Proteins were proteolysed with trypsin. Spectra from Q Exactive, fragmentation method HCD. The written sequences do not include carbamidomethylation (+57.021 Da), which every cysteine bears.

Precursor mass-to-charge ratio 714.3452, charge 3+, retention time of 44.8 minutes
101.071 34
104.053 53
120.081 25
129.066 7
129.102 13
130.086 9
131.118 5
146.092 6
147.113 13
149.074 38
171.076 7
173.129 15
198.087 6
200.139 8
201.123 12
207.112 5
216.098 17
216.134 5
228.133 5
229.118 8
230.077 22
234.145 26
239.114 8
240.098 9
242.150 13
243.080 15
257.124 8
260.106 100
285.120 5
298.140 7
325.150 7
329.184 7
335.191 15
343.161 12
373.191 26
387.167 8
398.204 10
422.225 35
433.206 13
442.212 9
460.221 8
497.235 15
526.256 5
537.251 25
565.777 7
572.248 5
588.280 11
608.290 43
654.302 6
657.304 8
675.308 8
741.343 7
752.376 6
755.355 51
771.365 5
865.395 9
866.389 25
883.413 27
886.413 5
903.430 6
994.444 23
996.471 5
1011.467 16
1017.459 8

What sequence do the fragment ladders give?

The precursor ion (m/z 714.3452, charge 3+) has a neutral mass of 2140.014 Da.

Beginning at water plus a proton (19.018), read the y ions from the C-terminus:
y1 147.113: +128.095 = K
y2 234.145: +87.032 = S
y3 335.191: +101.046 = T
y4 422.225: +87.034 = S
y5 537.251: +115.026 = D
y6 608.290: +71.039 = A
y7 755.355: +147.065 = F
y8 883.413: +128.058 = Q
y9 1011.467: +128.054 = Q
Taking the last y ion from MH+ leaves 1129.55 = an unresolved gap

b series, read from the N-terminus, starting from a proton (1.007):
b2 260.106: +259.099 = tentatively C(+57.02) + V, or M + Q, order unknown
b3 373.191: +113.085 = L/I
b4 460.221: +87.030 = S
b5 588.280: +128.059 = Q
b6 675.308: +87.028 = S
b8 903.430: +228.122 = tentatively D + L/I, or E + V, order unknown
b9 1017.459: +114.029 = N

b 1017.459 plus y 1011.467 differs from the neutral mass plus two protons by 113.10 = L/I

From these steps alone: <259.099>LSQS<228.122>NLQQFADSTSK. L is written for L/I.

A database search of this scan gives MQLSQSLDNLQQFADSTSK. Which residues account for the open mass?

- MQ: calculated 259.099, observed 259.099
- LD: calculated 228.111, observed 228.122
Peptide mass: 2140.011 Da (calculated).

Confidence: near certain, 99%
Annotation: 147.11 (y(1)+); 234.15 (y(2)+); 335.19 (y(3)+); 422.23 (y(4)+); 537.25 (y(5)+); 608.29 (y(6)+); 755.36 (y(7)+); 883.41 (y(8)+); 442.21 (y(8)++); 1011.47 (y(9)+); 260.11 (b(2)+); 373.19 (b(3)+); 460.22 (b(4)+); 588.28 (b(5)+); 675.31 (b(6)+); 903.43 (b(8)+); 1017.46 (b(9)+); 129.10 (y(1)-H2O+); 130.09 (y(1)-NH3+); 216.13 (y(2)-H2O+); 865.40 (y(8)-H2O+); 866.39 (y(8)-NH3+); 433.21 (y(8)-H2O++); 994.44 (y(9)-NH3+); 497.24 (y(9)-H2O++); 996.47 (y(18)-H2O++); 243.08 (b(2)-NH3+); 657.30 (b(6)-H2O+); 771.37 (b(7)-NH3+); 173.13 (LS-CO internal); 198.09 (SQ-H2O internal); 200.14 (NL-CO internal); 201.12 (LS internal); 216.10 (SQ internal); 228.13 (NL internal); 229.12 (LD internal); 230.08 (DN internal); 242.15 (QL internal); 257.12 (QQ internal); 329.18 (QLS internal); 343.16 (LDN internal); 101.07 (immonium Q); 104.05 (immonium M); 120.08 (immonium F)